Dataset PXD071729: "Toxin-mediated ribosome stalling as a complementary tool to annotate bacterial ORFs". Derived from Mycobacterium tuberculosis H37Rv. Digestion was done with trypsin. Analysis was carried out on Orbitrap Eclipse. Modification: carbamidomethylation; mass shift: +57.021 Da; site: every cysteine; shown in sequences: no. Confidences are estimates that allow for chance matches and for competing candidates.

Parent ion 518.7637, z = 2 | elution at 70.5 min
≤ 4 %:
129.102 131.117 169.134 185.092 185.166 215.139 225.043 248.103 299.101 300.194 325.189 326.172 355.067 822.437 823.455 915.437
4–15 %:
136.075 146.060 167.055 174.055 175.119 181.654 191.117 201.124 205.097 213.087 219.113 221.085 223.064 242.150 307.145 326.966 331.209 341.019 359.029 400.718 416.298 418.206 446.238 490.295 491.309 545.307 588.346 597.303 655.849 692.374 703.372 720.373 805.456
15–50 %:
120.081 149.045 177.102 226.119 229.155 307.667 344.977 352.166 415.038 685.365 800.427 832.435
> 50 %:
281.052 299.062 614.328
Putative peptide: GFFAPVGGER
Conf.: near certain, 99%
Modified residues: none; Elemental formula: C48H69N13O13; Calculated monoisotopic mass: 1035.5138 Da; Error: -0.9 ppm; From protein: Probable nonspecific lipid-transfer protein (Rv1627c, O06144); Position in protein: 121-130; Species: Mycobacterium tuberculosis; Neutral mass: 1035.513 Da; Stretches of unproven order: G1-F2, P5-V6, G7-E9
Labelled peaks: 120.081: imm(F) | 175.119: y1 | 177.102: a2 | 205.097: b2 | 307.667: y6²⁺ | 325.189: internal APVG | 352.166: b3 | 418.206: y4 | 597.303: y6-NH3 | 614.328: y6 | 685.365: y7 | 832.435: y8